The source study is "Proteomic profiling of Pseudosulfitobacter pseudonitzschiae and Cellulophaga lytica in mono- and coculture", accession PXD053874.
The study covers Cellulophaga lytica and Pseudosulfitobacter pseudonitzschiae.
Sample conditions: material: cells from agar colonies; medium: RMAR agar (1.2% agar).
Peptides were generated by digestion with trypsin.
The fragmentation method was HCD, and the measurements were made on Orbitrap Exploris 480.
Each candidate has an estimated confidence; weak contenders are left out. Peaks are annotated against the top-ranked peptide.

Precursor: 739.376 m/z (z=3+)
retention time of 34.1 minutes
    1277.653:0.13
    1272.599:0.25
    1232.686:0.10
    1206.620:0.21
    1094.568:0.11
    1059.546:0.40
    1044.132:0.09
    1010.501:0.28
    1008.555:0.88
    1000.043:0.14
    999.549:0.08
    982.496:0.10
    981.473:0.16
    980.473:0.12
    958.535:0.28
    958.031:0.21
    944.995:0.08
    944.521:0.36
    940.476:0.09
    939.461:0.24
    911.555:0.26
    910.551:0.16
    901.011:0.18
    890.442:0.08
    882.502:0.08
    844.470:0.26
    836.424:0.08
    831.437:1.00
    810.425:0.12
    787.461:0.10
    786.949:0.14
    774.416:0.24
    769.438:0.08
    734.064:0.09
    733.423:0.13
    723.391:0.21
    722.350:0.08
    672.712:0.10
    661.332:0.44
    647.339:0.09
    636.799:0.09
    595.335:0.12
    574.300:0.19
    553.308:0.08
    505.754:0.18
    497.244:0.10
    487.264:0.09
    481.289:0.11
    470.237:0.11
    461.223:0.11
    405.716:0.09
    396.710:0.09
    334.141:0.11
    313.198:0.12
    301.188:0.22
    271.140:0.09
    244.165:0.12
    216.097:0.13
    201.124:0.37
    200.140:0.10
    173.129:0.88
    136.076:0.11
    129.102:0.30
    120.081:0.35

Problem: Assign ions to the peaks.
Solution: immonium F 120.081 | y1-H2O 129.102 | int LS-CO 173.129 | int LS 201.124 | int QS 216.097 | y2 244.165 | y3 301.188 | b3 313.198 | int AFD 334.141 | b8-H2O++ 396.710 | b8++ 405.716 | b9++ 470.237 | b5 481.289 | y4 487.264 | b10-NH3++ 497.244 | b10++ 505.754 | y5 574.300 | b6 595.335 | b12++ 636.799 | y6 661.332 | b7 723.391 | y7 774.416 | b8 810.425 | y8 831.437 | b9 939.461 | y9 944.521 | b10 1010.501 | y10 1059.546 | y11 1206.620 | b12 1272.599 | y12 1277.653

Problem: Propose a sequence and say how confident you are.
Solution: GRVPANQSEAFDLGLSSWGPK [confident]

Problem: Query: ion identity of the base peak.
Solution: Identity of m/z 831.437: y8 - the last 8 residues (GLSSWGPK), charge 1+.

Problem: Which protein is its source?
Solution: TonB-dependent receptor plug (Celly_2339, F0RGV4, Cellulophaga lytica), residues 284 to 304.

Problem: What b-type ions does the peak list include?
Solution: b3, b5, b6, b7, b8, b9, b10 and b12.